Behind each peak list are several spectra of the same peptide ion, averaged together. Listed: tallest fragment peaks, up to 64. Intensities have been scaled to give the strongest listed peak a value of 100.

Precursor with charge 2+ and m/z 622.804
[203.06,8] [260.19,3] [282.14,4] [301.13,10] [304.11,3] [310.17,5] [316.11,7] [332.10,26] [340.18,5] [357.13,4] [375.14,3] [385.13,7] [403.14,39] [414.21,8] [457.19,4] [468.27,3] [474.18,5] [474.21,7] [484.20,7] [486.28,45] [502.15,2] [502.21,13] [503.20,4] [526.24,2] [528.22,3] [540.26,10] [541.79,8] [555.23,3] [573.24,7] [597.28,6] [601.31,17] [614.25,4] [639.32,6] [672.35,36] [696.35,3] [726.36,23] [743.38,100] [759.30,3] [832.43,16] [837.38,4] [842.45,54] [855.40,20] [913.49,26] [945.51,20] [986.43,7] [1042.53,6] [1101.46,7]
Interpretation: SDEAVAADPELK (99%)
Formula: C52H85N13O22
Theoretical neutral mass: 1243.5932 Da
Intensity explained: 74%
Peak annotations: 743.38: y7, 842.45: y8, 486.28: y4, 403.14: b4, 672.35: y6, 913.49: y9, 332.10: b3, 726.36: y7-NH3, 601.31: y5, 502.21: b5, 203.06: b2, 385.13: b4-H2O, 484.20: b5-H2O, 474.21: a5, 316.11: int DEA, 573.24: b6, 1042.53: y10, 340.18: int PEL, 503.20: b5+i, 375.14: a4, 260.19: y2, 555.23: b6-H2O, 759.30: b8, 304.11: a3, 468.27: y4-H2O

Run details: Organism(s): Zea mays. Fragmented using CID.